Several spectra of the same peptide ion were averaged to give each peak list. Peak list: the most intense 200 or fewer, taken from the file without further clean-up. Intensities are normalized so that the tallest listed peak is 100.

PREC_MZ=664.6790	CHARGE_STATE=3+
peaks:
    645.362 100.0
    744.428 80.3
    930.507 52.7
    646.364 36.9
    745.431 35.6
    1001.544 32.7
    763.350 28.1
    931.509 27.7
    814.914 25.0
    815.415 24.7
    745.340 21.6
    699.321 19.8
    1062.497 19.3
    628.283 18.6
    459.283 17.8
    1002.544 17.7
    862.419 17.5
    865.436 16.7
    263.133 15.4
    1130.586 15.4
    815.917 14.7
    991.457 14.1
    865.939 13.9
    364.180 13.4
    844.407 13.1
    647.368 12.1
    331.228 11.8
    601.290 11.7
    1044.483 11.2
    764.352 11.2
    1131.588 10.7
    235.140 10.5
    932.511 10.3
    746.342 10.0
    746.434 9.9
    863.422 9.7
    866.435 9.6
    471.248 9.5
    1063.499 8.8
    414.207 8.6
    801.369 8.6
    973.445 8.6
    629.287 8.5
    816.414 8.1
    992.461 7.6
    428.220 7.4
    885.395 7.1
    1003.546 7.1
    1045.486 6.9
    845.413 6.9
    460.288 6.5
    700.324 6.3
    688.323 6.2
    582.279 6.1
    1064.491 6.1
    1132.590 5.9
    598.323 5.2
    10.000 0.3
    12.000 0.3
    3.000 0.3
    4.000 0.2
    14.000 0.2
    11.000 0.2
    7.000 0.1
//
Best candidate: VYTPASSGVEAWVWQLAK
ID confidence: 0.99
Elemental formula: C94H138N22O26
Residues whose order the peaks leave open: V1-Y2, P4-G8, L16-K18
Peak labels: y5 at 645.362, y6 at 744.428, y7 at 930.507, y5 iso1 at 646.364, y6 iso1 at 745.431, y8 at 1001.544, b8 at 763.350, y7 iso1 at 931.509, y15^2 at 814.914, y15^2 iso1 at 815.415, b8-18 at 745.340, b11 at 1062.497, y4 at 459.283, y8 iso1 at 1002.544, b9 at 862.419, y16^2 at 865.436, b2 at 263.133, y9 at 1130.586, y15^2 iso2 at 815.917, b10 at 991.457, y16^2 iso1 at 865.939, b3 at 364.180, b9-18 at 844.407, y5 iso2 at 647.368, y3 at 331.228, b6-18 at 601.290, b11-18 at 1044.483, b8 iso1 at 764.352, y9 iso1 at 1131.588, a2 at 235.140, y7 iso2 at 932.511, b8-18 iso1 at 746.342, y6 iso2 at 746.434, b9 iso1 at 863.422, y16^2 iso2 at 866.435, b11 iso1 at 1063.499, internal-VWQ at 414.207, b10-18 at 973.445, y15^2 iso3 at 816.414, b10 iso1 at 992.461, internal-WQL at 428.220, y8 iso2 at 1003.546, b11-18 iso1 at 1045.486, b9-18 iso1 at 845.413, y4 iso1 at 460.288, b7-18 at 688.323, b11 iso2 at 1064.491, y9 iso2 at 1132.590

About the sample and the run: The sample material stems from Zea mays. Spectra were acquired by CID fragmentation.